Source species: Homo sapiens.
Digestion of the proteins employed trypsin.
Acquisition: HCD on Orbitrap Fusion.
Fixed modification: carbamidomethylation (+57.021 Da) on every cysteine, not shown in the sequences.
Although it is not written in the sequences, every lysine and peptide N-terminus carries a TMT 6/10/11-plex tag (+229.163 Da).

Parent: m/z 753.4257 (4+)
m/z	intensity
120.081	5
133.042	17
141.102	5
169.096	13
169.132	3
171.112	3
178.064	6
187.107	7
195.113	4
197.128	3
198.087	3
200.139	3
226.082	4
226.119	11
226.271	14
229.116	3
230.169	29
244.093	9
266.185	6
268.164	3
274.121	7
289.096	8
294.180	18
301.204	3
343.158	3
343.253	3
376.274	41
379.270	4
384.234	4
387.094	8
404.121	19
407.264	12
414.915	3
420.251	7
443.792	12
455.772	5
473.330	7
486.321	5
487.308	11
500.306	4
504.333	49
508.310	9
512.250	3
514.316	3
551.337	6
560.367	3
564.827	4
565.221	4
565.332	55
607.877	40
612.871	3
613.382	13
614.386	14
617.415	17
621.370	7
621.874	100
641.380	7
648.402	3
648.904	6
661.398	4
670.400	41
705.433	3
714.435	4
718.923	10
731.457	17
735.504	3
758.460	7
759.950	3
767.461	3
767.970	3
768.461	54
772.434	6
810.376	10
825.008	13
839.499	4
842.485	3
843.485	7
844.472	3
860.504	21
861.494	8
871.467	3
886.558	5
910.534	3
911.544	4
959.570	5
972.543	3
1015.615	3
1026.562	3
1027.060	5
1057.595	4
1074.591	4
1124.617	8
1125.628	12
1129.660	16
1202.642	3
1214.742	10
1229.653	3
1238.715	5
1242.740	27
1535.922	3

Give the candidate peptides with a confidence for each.
- ALKDENLPPVICQDVENLQK, confident, 99%

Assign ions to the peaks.
| m/z | ion |
|---|---|
| 376.274 | y_1 +K |
| 504.333 | y_2 +Q |
| 617.415 | y_3 +L |
| 731.457 | y_4 +N |
| 860.504 | y_5 +E |
| 959.570 | y_6 +V |
| 1074.591 | y_7 +D |
| 1202.642 | y_8 +Q |
| 301.204 | b_1 +A |
| 443.792 | b_4++ +LKD |
| 1015.615 | b_5 +E |
| 508.310 | b_5++ |
| 1129.660 | b_6 +N |
| 565.332 | b_6++ |
| 1242.740 | b_7 +L |
| 621.874 | b_7++ |
| 670.400 | b_8++ +P |
| 718.923 | b_9++ +P |
| 1535.922 | b_10 +V |
| 768.461 | b_10++ |
| 825.008 | b_11++ +I |
| 1026.562 | b_14++ +CQD |
| 486.321 | y_2-H2O |
| 487.308 | y_2-NH3 |
| 714.435 | y_4-NH3 |
| 842.485 | y_5-H2O |
| 843.485 | y_5-NH3 |
| 612.871 | b_7-H2O++ |
| 661.398 | b_8-H2O++ |
| 759.950 | b_10-NH3++ |
| 1214.742 | a_7 |
| 169.132 | int(PV-CO) |
| 195.113 | int(PP) |
| 197.128 | int(PV) |
| 226.082 | int(EN-H2O) |
| 229.116 | int(VE) |
| 244.093 | int(EN) |
| 274.121 | int(IC) |
| 289.096 | int(CQ) |
| 294.180 | int(PPV) |
| 343.158 | int(QDV) |
| 404.121 | int(CQD) |
| 407.264 | int(LPPV) |
| 133.042 | imm C(cam) |
| 230.169 | whole tag |
| 1027.060 | b_14++ 13C |

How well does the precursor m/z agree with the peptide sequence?
The mass error is -1.3 ppm, as the calculated m/z is 753.4267.

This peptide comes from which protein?
Nucleoporin p58/p45 (NUP58, Q9BVL2), residues 241 to 260.